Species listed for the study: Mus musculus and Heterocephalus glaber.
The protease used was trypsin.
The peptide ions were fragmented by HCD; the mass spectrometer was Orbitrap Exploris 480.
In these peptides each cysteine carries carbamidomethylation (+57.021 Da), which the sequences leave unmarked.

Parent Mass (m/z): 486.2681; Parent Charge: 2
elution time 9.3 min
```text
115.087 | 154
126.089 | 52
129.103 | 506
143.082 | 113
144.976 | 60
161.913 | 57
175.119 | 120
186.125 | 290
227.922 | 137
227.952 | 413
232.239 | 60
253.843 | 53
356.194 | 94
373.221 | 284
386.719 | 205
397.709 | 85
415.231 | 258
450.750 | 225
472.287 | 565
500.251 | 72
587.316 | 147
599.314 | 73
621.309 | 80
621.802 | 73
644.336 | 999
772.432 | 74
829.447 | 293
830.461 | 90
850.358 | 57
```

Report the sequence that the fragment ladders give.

Precursor neutral mass is 970.522 Da (m/z 486.2681, charge state 2+).

y series read C-terminus first; origin at water plus a proton (19.018):
y1 175.119: +156.101 = R
y3 373.221: +198.102 = a gap consistent with P + T
y4 472.287: +99.066 = V
y5 587.316: +115.029 = D
y6 644.336: +57.020 = G
y7 772.432: +128.096 = K
y8 829.447: +57.015 = G
How far from the last y ion to MH+? 142.08 = maybe A + A

The b ions, taken from the N-terminus, build up from a proton (1.007):
b2 143.082: +142.075 = maybe A + A
b? 500.251: +357.169 = an open gap
b? 599.314: +99.063 = V
Interval from the last b ion to the full peptide (MH+ less H2O): 354.20 = an open gap

These singly charged ions give only part of the sequence: (142.075 Da)GKGDV(198.102 Da)R.

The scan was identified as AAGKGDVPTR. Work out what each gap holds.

Gap 142.075 -> AA (142.074)
Gap 198.102 -> PT (198.100)
Peptide mass: 970.520 Da (calculated).

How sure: 99%
Annotated peaks: {"644.336": "y6", "472.287": "y4", "829.447": "y8", "186.125": "internal GK", "373.221": "y3", "415.231": "y8++", "450.750": "y9++", "386.719": "y7++", "115.087": "a2", "587.316": "y5", "175.119": "y1", "143.082": "b2", "356.194": "y3-NH3", "772.432": "y7", "599.314": "b7", "500.251": "b6"}